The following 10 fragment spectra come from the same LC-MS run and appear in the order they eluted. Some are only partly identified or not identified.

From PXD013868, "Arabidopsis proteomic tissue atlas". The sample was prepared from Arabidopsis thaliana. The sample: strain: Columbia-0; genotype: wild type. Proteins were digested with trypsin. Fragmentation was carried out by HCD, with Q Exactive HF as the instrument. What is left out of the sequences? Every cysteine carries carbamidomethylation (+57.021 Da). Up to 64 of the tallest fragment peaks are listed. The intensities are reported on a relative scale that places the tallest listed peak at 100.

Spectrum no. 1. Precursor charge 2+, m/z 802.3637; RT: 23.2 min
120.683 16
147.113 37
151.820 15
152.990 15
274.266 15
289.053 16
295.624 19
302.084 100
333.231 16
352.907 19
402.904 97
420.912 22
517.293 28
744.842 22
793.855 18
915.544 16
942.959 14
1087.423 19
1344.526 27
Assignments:
147.113: y1
517.293: y4
744.842: y12^2
793.855: precursor-NH3^2
1087.423: b9
1344.526: b11
Call: DREAENQEDEQIK
P(correct): 0.90

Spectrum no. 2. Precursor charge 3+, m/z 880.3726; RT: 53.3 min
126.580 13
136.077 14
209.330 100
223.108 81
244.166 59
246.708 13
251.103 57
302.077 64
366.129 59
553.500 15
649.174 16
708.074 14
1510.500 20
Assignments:
136.077: imm. Y
223.108: a2
244.166: y2
251.103: b2
366.129: b3
Call: SYDYENGGGGGSDFRGDNNGYGGVPK
P(correct): 0.60
Close rivals: something unlisted [0.40]

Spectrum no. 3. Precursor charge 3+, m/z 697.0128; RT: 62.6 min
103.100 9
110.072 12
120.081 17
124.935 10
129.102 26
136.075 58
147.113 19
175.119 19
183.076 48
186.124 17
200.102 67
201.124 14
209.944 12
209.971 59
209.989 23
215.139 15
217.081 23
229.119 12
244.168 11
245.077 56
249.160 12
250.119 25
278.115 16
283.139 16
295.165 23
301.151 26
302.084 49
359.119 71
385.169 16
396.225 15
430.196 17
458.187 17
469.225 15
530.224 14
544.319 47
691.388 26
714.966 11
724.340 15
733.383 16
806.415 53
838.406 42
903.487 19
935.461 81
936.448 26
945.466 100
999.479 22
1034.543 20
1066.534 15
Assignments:
110.072: imm. H
136.075: imm. Y
175.119: y1
183.076: b2-NH3
200.102: b2
283.139: b3-H2O
301.151: b3
396.225: b4-H2O
724.340: y12^2
733.383: y6
838.406: y14^2
903.487: y8
945.466: y16^2
Call: AQTILDEDHYGLSDVKER
P(correct): 0.90
Probably co-isolated: DENVEDFGAIQR (2+), giving b2 245.077, b3 359.119, b4 458.187, y5 544.319, y6 691.388, y7 806.415, y8 935.461

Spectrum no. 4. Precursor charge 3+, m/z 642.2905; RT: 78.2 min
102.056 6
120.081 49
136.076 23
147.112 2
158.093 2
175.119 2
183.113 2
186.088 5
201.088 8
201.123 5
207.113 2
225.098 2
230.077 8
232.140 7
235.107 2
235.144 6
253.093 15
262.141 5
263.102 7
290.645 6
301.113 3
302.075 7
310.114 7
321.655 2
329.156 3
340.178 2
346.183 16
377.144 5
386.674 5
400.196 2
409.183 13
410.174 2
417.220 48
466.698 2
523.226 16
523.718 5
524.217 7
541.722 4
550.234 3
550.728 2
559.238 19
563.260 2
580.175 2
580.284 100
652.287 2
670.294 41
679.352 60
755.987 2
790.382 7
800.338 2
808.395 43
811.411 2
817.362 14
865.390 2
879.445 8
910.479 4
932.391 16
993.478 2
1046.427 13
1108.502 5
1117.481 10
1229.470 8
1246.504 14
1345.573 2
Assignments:
102.056: imm. E
120.081: imm. F
136.076: imm. Y
158.093: y1-NH3
175.119: y1
186.088: NA internal
201.088: AE internal
207.113: YA-CO internal
225.098: a2
230.077: DN internal
232.140: y2
235.107: YA internal
253.093: b2
263.102: FD internal
290.645: y5^2
301.113: DNA internal
310.114: b3
329.156: y3-NH3
340.178: y6^2
346.183: y3
377.144: FDN internal
400.196: y4-NH3
409.183: b4
410.174: FFD internal
417.220: y4
466.698: b8^2
523.226: b5
523.718: b9^2
524.217: NFFD internal
550.234: b10-H2O^2
550.728: b10-NH3^2
559.238: b10^2
563.260: y5-NH3
580.284: y5
652.287: b6-H2O
670.294: b6
679.352: y6
790.382: y7-H2O
800.338: b7-NH3
808.395: y7
817.362: b7
932.391: b8
993.478: y9
1046.427: b9
1108.502: y10
1246.504: b11
1345.573: b12
Call: DHGVNFFDNAEVYANGR
P(correct): 0.99

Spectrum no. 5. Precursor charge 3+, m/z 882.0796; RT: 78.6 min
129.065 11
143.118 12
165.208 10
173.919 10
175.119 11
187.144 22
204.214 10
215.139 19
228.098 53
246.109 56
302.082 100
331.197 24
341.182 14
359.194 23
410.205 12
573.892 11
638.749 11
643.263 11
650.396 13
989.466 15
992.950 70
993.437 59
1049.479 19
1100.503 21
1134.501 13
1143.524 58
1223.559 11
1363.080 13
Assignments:
175.119: y1
187.144: TI-CO internal
215.139: TI internal
228.098: b3-H2O
246.109: b3
331.197: a4
341.182: b4-H2O
359.194: b4
989.466: y9
992.950: y18^2
1049.479: y19^2
1134.501: y10-H2O
1143.524: y21^2
1223.559: y11
Call: TSGLSTISDTLDETAYGEGKEQADR
P(correct): 0.90

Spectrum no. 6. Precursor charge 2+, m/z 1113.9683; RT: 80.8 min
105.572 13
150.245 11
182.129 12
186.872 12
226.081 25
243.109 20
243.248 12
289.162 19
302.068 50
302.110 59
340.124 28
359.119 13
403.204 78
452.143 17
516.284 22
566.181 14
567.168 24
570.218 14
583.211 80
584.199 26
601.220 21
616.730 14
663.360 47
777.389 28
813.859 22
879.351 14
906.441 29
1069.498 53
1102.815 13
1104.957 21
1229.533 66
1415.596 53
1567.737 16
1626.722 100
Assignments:
226.081: b2-NH3
243.109: b2
289.162: y2
340.124: b3-NH3
359.119: NED internal
403.204: y3
516.284: y4
583.211: b5-H2O
584.199: b5-NH3
601.220: b5
663.360: y5
777.389: y6
813.859: y12^2
906.441: y7
1069.498: y8
1104.957: precursor-H2O^2
1229.533: y9
1415.596: y10
1626.722: y12
Call: QNNEDPNWCYENFINNR
P(correct): 0.99

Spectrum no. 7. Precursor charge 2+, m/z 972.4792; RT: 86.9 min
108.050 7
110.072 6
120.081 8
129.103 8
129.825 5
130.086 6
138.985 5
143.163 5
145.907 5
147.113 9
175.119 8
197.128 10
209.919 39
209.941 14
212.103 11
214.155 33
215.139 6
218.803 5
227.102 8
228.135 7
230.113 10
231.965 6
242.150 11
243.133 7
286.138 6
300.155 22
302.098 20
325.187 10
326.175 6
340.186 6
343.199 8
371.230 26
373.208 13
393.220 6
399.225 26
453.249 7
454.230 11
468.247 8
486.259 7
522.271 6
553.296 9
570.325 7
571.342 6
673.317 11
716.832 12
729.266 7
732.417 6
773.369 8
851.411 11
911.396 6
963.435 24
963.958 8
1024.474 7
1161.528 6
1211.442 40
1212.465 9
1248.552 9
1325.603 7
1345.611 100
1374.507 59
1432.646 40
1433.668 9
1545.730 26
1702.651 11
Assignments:
110.072: imm. H
120.081: imm. F
175.119: y1
215.139: a2
243.133: b2
286.138: EGV internal
300.155: b3
371.230: a4
393.220: y3
399.225: b4
522.271: y4
673.317: y11^2
716.832: y12^2
773.369: y13^2
851.411: y15^2
911.396: y7
963.958: precursor-NH3^2
1024.474: y8
1161.528: y9
1248.552: y10
1345.611: y11
1432.646: y12
1545.730: y13
Call: LEGVLSPSHLEEMEFAR
P(correct): 0.99

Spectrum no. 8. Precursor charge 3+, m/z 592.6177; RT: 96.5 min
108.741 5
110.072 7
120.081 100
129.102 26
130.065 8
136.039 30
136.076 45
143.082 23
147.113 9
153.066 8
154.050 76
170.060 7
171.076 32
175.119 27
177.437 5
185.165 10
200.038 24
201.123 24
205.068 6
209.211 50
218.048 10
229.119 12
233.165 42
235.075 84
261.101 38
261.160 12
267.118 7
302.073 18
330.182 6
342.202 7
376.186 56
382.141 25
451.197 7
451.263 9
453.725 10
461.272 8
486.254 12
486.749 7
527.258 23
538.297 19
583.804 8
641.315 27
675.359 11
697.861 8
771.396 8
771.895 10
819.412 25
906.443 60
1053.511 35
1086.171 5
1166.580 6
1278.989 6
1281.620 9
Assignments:
110.072: imm. H
120.081: imm. F
136.076: imm. Y
171.076: b2-CH4SO
175.119: y1
201.123: LD-CO internal
229.119: LD internal
233.165: FL-CO internal
235.075: b2
261.160: FL internal
342.202: LDL internal
376.186: FLD internal
382.141: b3
451.263: y3
453.725: y8^2
527.258: y9^2
538.297: y4
583.804: y10^2
641.315: y11^2
675.359: y5
697.861: y12^2
771.396: y13^2
771.895: y13^2 13C
819.412: y7
906.443: y8
1053.511: y9
1166.580: y10
1281.620: y11
Call: SM(ox)FLDLFSGSHSYLR
P(correct): 0.99

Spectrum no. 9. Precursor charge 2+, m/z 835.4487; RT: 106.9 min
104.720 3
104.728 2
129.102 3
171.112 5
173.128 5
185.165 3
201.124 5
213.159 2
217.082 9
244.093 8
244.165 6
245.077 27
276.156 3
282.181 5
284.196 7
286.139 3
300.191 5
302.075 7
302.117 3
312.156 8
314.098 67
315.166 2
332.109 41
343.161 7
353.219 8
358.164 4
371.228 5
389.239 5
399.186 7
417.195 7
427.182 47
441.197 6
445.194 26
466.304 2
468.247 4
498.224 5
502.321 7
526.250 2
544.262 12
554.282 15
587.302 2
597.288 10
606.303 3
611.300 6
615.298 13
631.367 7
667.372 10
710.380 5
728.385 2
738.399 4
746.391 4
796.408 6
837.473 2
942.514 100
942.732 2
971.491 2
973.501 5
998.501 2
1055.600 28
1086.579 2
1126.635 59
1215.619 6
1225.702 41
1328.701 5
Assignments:
129.102: y1-H2O
171.112: VA internal
173.128: SI-CO internal
185.165: IV-CO internal
201.124: SI internal
213.159: IV internal
217.082: a2
245.077: b2
276.156: y2
282.181: ALP internal
284.196: IVA internal
300.191: SIV internal
312.156: PVD internal
314.098: b3-H2O
332.109: b3
358.164: DEL internal
371.228: y3-H2O
389.239: y3
417.195: a4
427.182: b4-H2O
441.197: PVDE internal
445.194: b4
502.321: y4
526.250: b5-H2O
544.262: b5
554.282: PVDEL internal
587.302: a6
597.288: b6-H2O
615.298: b6
631.367: y5
728.385: b7
746.391: y6
942.514: y8
1055.600: y9
1126.635: y10
1225.702: y11
Call: DESIVALPVDELIEK
P(correct): 0.99

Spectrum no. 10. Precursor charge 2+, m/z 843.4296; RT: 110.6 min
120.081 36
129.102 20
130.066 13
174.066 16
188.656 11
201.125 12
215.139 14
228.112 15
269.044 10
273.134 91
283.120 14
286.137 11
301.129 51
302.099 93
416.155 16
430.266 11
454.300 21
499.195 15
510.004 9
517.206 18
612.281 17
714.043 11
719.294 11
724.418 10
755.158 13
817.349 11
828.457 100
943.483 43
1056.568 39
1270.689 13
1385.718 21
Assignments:
201.125: SL internal
215.139: TI internal
273.134: a2
283.120: b2-H2O
301.129: b2
416.155: b3
499.195: b4-H2O
517.206: b4
612.281: b5-H2O
828.457: y7
943.483: y8
1056.568: y9
1270.689: y11
1385.718: y12
Call: NWDTILDPLDQSLR
P(correct): 0.90